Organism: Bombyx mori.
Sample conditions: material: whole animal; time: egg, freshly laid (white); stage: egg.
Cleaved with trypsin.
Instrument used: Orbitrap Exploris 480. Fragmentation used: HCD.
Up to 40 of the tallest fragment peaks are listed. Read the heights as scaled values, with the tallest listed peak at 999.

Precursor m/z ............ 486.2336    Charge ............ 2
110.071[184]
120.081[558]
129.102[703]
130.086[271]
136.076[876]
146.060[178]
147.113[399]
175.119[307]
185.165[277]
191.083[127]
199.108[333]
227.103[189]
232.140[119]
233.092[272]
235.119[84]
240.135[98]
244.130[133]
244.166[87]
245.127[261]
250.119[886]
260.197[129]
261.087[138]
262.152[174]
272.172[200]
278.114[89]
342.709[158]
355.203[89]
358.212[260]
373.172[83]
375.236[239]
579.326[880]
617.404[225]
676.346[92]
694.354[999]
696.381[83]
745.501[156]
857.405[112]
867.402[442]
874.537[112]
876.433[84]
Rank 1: NYDGFLSR
Estimated confidence: 99%
Monoisotopic mass: 970.4508 Da; Precursor mass error: +1.9 ppm; Explained intensity: 52%; Protein match: acid phosphatase (101745576, A0A8R2AJB4); Position in protein: 100-107; Organism: Bombyx mori; Residues whose order the peaks leave open: N1-Y2, G4-F5
Marked peaks: {"175.12": "y1", "262.15": "y2", "375.24": "y3", "579.33": "y5", "694.35": "y6", "278.11": "b2", "245.13": "y2-NH3", "358.21": "y3-NH3", "676.35": "y6-H2O", "261.09": "b2-NH3", "250.12": "a2", "120.08": "immonium F", "136.08": "immonium Y"}